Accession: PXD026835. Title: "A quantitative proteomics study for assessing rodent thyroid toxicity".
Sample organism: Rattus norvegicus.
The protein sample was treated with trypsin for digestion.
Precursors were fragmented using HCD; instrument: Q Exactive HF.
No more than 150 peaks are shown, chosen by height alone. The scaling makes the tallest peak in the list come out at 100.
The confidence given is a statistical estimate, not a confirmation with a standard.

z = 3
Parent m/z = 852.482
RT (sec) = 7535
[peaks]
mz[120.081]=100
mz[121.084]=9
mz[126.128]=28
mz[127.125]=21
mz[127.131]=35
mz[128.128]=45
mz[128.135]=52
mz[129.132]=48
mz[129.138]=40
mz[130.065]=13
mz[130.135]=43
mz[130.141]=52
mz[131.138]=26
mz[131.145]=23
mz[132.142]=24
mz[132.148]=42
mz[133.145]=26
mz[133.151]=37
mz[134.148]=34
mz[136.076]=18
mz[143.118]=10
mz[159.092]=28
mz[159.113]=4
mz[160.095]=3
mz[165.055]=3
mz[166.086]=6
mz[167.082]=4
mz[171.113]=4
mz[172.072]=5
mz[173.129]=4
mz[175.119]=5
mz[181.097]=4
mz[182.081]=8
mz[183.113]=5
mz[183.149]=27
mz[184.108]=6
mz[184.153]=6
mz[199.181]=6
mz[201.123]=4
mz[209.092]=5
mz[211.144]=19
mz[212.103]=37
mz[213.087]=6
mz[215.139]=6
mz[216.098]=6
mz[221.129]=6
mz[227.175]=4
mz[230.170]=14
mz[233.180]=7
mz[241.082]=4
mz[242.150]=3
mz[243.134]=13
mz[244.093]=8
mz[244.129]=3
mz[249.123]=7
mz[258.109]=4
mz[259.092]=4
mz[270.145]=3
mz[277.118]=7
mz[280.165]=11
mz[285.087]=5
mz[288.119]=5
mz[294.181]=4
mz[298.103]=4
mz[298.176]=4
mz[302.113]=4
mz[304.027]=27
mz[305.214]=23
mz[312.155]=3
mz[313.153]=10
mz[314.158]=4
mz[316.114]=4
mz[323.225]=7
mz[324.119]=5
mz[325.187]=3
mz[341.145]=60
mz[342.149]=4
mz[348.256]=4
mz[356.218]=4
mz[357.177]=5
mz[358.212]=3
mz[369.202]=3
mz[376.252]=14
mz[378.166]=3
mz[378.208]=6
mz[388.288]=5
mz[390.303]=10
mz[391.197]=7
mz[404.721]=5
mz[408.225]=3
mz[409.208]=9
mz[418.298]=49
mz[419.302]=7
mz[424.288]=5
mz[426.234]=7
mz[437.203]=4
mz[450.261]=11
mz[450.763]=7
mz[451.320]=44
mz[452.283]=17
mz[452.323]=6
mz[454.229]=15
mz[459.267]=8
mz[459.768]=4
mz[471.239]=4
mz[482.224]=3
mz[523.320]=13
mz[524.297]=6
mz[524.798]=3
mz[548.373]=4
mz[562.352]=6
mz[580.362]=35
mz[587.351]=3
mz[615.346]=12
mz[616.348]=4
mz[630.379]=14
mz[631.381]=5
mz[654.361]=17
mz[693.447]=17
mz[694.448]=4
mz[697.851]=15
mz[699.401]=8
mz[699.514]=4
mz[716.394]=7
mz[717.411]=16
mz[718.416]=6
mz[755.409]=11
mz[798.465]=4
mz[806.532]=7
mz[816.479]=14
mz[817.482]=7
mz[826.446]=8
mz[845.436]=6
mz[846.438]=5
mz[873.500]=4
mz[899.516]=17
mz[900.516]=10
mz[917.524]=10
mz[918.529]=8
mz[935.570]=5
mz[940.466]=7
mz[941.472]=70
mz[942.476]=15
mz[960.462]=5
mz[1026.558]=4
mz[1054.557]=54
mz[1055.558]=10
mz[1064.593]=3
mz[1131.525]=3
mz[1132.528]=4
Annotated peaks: immonium F (120.081), immonium F 13C (121.084), tag reporter (126.128), tag reporter (127.125), tag reporter (127.131), tag reporter (128.128), tag reporter (128.135), tag reporter (129.132), tag reporter (129.138), tag reporter (130.135), tag reporter (130.141), tag reporter (131.138), tag reporter (131.145), tag reporter (132.142), tag reporter (132.148), tag reporter (133.145), tag reporter (133.151), tag reporter (134.148), int. TAD (288.119), intact tag (305.214), int. LPN (325.187), int. PNE (341.145), int. PNE 13C (342.149), a1 (348.256), int. ELI (356.218), int. NEL (357.177), b1 (376.252), y1 (451.320), y1 13C (452.323), int. LPNE (454.229), b2 (523.320), y2-H2O (562.352), y2 (580.362), b3 (654.361), y3 (693.447), y3 13C (694.448), b4 (755.409), y4 (806.532), b5 (826.446), y5 (935.570), b6 (941.472), b6 13C (942.476), a7 (1026.558), b7 (1054.557), b7 13C (1055.558)
Peptide call: (+304.21)-AFMTADLPNELIELLEK(+304.21), firm, 99%
Modified residues: a TMTpro tag on the N-terminus and a TMTpro tag on K17
Chemical formula: C104[13C]14H193N21[15N]4O34S
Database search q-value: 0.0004
Protein match: Clathrin heavy chain 1 (Cltc, P11442)
Order taken from the database: P8-I12